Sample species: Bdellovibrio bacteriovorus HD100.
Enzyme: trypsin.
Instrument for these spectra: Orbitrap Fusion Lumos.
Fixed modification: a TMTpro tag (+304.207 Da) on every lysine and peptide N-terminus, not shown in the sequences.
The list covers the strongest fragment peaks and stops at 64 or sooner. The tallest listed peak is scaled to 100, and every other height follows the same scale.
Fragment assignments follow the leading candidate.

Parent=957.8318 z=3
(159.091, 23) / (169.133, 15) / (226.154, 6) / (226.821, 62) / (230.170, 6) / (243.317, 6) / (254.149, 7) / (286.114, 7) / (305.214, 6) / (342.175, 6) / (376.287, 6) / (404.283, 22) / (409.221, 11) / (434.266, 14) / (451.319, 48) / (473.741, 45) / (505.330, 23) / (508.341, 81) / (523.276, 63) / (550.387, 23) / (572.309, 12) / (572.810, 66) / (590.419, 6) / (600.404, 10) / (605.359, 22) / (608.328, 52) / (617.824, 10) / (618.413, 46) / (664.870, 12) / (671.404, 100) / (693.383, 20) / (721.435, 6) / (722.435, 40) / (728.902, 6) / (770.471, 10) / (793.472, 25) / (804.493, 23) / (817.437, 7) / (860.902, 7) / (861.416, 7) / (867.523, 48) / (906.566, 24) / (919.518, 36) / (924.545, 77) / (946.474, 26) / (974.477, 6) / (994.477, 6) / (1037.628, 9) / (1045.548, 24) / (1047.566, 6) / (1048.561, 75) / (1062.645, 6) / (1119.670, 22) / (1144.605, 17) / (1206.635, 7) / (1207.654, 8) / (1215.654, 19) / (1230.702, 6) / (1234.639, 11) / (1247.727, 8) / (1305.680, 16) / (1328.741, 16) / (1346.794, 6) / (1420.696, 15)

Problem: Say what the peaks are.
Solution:
mz,ion
451.319,y1
508.341,y2
671.404,y3
770.471,y4
867.523,y5
434.266,y5^2
924.545,y6
1037.628,y7
404.283,b1
505.330,b2
618.413,b3
804.493,b4
919.518,b5
1048.561,b6
1234.639,b7
1305.680,b8
1420.696,b9
600.404,b3-H2O
376.287,a1
590.419,a3
254.149,GPV internal
286.114,NGN internal
342.175,GNLG internal
159.091,immonium W
305.214,intact tag

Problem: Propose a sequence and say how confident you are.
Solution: VTIWDEWADENGNLGPVYGK, secure, 99%

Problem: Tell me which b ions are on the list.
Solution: b1, b2, b3, b4, b5, b6, b7, b8 and b9.